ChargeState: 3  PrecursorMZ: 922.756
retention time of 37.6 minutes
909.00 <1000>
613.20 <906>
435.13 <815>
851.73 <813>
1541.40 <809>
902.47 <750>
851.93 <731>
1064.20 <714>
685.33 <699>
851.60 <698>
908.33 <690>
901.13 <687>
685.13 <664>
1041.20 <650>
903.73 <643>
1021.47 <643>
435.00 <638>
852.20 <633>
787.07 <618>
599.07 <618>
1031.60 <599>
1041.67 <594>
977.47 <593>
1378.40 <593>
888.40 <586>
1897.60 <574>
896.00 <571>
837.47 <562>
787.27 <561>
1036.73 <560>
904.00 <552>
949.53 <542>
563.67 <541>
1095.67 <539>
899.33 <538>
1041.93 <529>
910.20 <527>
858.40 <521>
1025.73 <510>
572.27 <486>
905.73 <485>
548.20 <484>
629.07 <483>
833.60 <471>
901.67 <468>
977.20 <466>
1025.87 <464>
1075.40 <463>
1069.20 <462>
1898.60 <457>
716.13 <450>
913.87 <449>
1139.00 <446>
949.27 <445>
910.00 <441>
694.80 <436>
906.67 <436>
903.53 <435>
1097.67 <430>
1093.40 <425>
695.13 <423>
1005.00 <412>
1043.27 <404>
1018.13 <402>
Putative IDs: {"[TMTpro]-QDHPSS[Dehydrated]MGVYGQESGGFSGPGENR": "tentative", "[TMTpro]-QDHPS[Dehydrated]SMGVYGQESGGFSGPGENR": "speculative"}
Source protein: RNA-binding protein EWS (EWSR1, Q01844) | Protein positions: 269-292 | Organism: Homo sapiens | Observed mass: 2765.246 Da
Fragment assignments under the best match:
572.27: y5
629.07: y6
716.13: y7
977.47: y10
1064.20: y11
1378.40: y14
1541.40: y15
1897.60: y19
949.53: y19(2+)
1041.20: y21(2+)
548.20: b2
685.33: b3
435.13: b5(2+)
563.67: b8(2+)
613.20: b9(2+)
694.80: b10(2+)
787.07: b12(2+)
851.73: b13(2+)
1025.73: b17(2+)
1097.67: b19(2+)
1069.20: b7 or b18(2+)
1898.60: y19 13C

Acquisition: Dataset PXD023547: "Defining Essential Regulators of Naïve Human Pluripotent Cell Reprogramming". The sample was taken from Homo sapiens. Dual cross-linking (DSG, formaldehyde), feeder depletion, nuclear chromatin sonication, anti-PCGF3+5 immunoprecipitation, on-bead trypsin digestion, TMT 16-plex labelling (qPLEX-RIME), Orbitrap Fusion Lumos LC-MS/MS; processed in Proteome Discoverer. Digest: trypsin. Instrument: Orbitrap Fusion Lumos, CID. Expect fragment mass errors of up to 0.5 m/z.